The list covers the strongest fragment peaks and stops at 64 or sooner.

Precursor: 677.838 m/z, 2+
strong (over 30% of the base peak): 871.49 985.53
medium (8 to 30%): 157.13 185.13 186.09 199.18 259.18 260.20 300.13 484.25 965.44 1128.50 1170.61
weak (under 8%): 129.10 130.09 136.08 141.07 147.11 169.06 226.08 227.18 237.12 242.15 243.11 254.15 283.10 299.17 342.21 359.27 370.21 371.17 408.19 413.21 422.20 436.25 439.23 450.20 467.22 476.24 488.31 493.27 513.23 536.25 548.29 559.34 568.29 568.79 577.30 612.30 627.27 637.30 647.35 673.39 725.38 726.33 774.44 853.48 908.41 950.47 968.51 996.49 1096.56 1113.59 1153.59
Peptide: IIYGGS[Formyl]VTGATC[Carbamidomethyl]K 85%
Taxon: Homo sapiens | Residues whose order the peaks leave open: G5-V7, G9-A10, T11-C12
Peaks accounted for: 147.11 -> y1 +K, 408.19 -> y3 +TC[Carbamidomethyl], 536.25 -> y5 +GA, 637.30 -> y6 +T, 908.41 -> y9 +GS[Formyl]V, 965.44 -> y10 +G, 1128.50 -> y11 +Y, 227.18 -> b2 +II, 129.10 -> y1-18, 130.09 -> y1-17, 199.18 -> a2, 136.08 -> immonium Y

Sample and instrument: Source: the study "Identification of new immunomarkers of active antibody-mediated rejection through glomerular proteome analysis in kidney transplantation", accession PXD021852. This sample is of Homo sapiens origin. Proteolytic enzyme: trypsin. The mass spectrometer was Orbitrap Fusion Lumos.